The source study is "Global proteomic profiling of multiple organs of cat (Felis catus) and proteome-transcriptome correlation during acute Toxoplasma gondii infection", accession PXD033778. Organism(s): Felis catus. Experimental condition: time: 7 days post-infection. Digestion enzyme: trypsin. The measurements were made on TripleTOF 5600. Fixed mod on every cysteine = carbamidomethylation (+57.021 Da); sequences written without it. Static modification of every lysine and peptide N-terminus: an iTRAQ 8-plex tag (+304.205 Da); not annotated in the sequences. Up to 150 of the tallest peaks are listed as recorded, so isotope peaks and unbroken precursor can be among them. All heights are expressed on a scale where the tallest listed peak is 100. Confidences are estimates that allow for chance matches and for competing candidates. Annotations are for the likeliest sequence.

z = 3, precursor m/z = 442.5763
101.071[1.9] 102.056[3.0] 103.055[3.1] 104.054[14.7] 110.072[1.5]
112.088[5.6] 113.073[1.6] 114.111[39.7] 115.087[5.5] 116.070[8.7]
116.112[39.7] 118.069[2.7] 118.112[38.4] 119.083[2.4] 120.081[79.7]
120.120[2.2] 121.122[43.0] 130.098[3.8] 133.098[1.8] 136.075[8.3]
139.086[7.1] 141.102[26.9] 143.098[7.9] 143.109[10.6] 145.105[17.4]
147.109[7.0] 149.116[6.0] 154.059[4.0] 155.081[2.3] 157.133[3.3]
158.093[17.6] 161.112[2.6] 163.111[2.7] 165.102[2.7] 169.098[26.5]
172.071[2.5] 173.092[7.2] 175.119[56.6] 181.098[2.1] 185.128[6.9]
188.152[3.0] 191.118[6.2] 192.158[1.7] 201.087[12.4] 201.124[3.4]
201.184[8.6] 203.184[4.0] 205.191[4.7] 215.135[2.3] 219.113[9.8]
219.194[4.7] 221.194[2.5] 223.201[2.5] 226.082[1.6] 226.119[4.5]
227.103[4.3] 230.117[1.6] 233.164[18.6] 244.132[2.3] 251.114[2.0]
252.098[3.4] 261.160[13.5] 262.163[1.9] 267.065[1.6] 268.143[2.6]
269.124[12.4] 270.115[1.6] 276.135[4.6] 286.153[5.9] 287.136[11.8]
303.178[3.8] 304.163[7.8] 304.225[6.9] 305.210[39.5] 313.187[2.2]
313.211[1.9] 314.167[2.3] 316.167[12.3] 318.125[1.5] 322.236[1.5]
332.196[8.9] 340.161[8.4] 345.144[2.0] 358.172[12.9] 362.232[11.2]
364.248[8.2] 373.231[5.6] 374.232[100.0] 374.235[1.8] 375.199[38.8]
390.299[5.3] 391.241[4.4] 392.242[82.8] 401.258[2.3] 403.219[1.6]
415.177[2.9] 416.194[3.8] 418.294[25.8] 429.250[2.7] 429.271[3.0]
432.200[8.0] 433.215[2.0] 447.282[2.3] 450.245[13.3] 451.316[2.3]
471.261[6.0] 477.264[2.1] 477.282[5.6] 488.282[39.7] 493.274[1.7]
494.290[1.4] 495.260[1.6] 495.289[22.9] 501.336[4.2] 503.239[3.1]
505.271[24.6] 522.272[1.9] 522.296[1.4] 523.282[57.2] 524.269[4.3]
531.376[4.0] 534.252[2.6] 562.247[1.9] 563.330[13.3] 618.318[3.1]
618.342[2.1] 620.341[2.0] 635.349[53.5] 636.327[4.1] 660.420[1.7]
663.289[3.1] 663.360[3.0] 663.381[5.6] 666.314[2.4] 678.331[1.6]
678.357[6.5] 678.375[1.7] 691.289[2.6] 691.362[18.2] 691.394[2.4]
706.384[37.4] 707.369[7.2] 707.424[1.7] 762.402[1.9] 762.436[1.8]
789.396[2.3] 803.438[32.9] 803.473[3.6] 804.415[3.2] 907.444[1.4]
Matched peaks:
175.119  y1 +R
304.163  y2 +E
375.199  y3 +A
488.282  y4 +L
635.349  y5 +F
706.384  y6 +A
803.438  y7 +P
392.242  b1 +S
523.282  b2 +M
620.341  b3 +P
691.362  b4 +A
158.093  y1-NH3
286.153  y2-H2O
287.136  y2-NH3
358.172  y3-NH3
471.261  y4-NH3
618.318  y5-NH3
505.271  b2-H2O
364.248  a1
495.289  a2
663.381  a4
663.360  prec++
141.102  internal PA-CO
157.133  internal LA-CO
169.098  internal PA
173.092  internal AE-CO
185.128  internal LA
191.118  internal AF-CO
201.087  internal AE
219.113  internal AF
233.164  internal FL-CO
261.160  internal FL
316.167  internal PAF
332.196  internal AFL
429.250  internal PAFL
102.056  Imm-E
104.054  Imm-M
305.210  cleaved tag
114.111  reporter ion
116.112  reporter ion
118.112  reporter ion
120.120  reporter ion
121.122  reporter ion
262.163  internal FL 13C
Ranking:
1) SMPAFLAER, 99%
Calculated monoisotopic mass: 1324.7116 Da
Precursor mass error: -3.4 ppm
Matched intensity: 60%
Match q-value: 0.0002
Source protein: Annexin (ANXA3, A0ABI7Z9A7)
Protein positions: 395-403
Organism: Felis catus
Measured neutral mass: 1324.707 Da
Order not shown by the fragments: none